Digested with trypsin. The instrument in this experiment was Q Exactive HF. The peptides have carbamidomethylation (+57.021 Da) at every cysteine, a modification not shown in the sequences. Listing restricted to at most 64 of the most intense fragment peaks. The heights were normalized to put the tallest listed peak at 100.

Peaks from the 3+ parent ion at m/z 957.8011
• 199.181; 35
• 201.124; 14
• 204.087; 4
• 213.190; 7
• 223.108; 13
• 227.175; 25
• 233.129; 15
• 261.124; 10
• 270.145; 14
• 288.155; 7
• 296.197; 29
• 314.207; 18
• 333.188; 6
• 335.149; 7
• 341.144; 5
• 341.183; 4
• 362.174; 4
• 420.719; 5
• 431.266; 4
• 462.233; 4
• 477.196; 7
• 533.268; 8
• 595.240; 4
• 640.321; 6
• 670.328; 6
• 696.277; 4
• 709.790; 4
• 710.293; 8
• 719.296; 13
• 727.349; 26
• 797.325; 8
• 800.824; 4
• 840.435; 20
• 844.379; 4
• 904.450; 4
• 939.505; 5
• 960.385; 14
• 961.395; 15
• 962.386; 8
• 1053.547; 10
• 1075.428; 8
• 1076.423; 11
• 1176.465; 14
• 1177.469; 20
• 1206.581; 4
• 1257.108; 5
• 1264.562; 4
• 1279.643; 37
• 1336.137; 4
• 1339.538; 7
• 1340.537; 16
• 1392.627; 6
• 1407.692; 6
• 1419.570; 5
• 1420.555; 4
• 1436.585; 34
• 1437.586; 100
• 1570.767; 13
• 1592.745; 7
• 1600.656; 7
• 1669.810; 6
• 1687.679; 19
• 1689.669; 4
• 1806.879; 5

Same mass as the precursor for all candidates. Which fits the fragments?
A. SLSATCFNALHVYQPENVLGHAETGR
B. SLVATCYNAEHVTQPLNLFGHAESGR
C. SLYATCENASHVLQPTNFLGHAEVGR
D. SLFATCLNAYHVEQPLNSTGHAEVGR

It's A: SLSATCFNALHVYQPENVLGHAETGR.

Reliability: 0.99
Annotation: [(333.188, "y3"), (462.233, "y4"), (533.268, "y5"), (670.328, "y6"), (727.349, "y7"), (840.435, "y8"), (420.719, "y8^2+"), (939.505, "y9"), (1053.547, "y10"), (1279.643, "y12"), (640.321, "y12^2+"), (1407.692, "y13"), (1570.767, "y14"), (1669.810, "y15"), (1806.879, "y16"), (1206.581, "y21^2+"), (1257.108, "y22^2+"), (1336.137, "y24^2+"), (201.124, "b2"), (288.155, "b3"), (1592.745, "b14"), (223.108, "y4-NH3^2+"), (270.145, "b3-H2O"), (341.183, "b4-H2O"), (341.144, "int. PEN")]
Apparently also in the isolation window: LISYPYTDYTTMECR [z=2] - b2 227.175, b3 314.207, y2 335.149, y5 696.277, y6 797.325, y9 1176.465, y10 1339.538, y11 1436.585